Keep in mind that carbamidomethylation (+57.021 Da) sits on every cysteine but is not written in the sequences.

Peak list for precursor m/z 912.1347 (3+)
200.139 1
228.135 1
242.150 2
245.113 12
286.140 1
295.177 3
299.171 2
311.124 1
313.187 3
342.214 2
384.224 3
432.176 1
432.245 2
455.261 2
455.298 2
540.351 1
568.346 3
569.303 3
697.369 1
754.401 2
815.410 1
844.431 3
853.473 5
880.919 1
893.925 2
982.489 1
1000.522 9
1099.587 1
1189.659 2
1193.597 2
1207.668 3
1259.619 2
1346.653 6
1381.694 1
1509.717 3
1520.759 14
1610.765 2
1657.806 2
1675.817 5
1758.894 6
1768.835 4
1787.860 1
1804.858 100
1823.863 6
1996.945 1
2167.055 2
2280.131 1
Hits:
1. (+42.01)-AKAAAIGIDLGTTYSCVGVFQHGKVE - 0.99
Modified residues: acetylation on the N-terminus | Monoisotopic mass: 2733.3796 Da | Error: +1.0 ppm | Intensity explained: 30% | Protein's organism: Homo sapiens | Stretches of unproven order: A1-K2, G7-I8, G11-T12, G18-V19, G23-E26
What each peak is:
228.14 b5(2+)
242.15 b2
286.14 internal GID
295.18 b3-H2O
313.19 b3
342.21 internal KAAA
384.22 b4
432.25 y4
455.26 b5
540.35 a6
568.35 b6
569.30 y5
697.37 y6
844.43 y7
853.47 b9
1000.52 y9
1099.59 y10
1207.67 b13-H2O
1259.62 y11
1346.65 y12
1509.72 y13
1610.77 y14
1768.84 y16
1996.95 y18
2167.06 y20
2280.13 y21

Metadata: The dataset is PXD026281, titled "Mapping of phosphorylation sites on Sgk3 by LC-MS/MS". The material is from Homo sapiens. The study maps phosphorylation sites on recombinant human Sgk3 kinase purified from two expression hosts, insect Sf9 cells and human HEK 293T cells, to check stimulation loop, turn motif and hydrophobic motif phosphorylation. Each purified protein was digested with GluC and analysed by LC-MS/MS. Recorded for this sample: strain: HEK 293T cells (expression host); material: purified recombinant Sgk3 protein; extract: GluC digest. The proteins were cleaved with Glu-C. Spectra were acquired on Q Exactive. Peaks come from MaxQuant's processed lists, in which most multiply charged fragments are given as 1+.